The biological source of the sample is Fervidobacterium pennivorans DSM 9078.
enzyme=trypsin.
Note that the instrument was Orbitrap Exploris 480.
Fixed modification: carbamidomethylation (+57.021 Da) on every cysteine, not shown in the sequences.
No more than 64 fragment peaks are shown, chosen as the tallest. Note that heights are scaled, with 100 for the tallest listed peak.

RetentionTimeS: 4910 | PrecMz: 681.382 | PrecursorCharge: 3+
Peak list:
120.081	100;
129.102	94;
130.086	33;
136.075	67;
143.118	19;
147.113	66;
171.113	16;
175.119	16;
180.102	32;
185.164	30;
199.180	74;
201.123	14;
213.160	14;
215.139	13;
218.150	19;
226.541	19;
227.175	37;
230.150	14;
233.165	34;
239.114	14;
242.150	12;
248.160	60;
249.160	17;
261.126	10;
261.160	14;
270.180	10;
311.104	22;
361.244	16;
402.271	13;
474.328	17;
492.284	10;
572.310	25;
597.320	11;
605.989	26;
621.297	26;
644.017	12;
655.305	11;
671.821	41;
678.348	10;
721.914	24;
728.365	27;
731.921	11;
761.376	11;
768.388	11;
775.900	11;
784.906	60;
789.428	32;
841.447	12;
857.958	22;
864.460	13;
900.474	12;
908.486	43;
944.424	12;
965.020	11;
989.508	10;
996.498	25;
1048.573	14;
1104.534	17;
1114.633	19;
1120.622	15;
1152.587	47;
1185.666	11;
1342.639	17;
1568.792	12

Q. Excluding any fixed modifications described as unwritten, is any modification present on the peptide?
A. The answer is no.

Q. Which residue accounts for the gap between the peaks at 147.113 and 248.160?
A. The match is threonine (T): gap 101.047, residue mass 101.048.

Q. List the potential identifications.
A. ILTHDLTRENLFDILTK
Assignment confidence: near certain
Could also be: none

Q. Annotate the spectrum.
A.
imm F: 120.081
y1-H2O: 129.102
y1-NH3: 130.086
y1: 147.113
a2: 199.180
internal-LT: 215.139
b2: 227.175
y2-H2O: 230.150
internal-LF-CO: 233.165
internal-TH: 239.114
y2: 248.160
internal-LF: 261.160
y3: 361.244
y4: 474.328
y14^3: 572.310
b10^2: 597.320
y15^3: 605.989
y12^2: 731.921
b13-H2O^2: 775.900
b13^2: 784.906
y13^2: 789.428
b14^2: 841.447
y14^2: 857.958
y15^2: 908.486
y16^2: 965.020
b13: 1568.792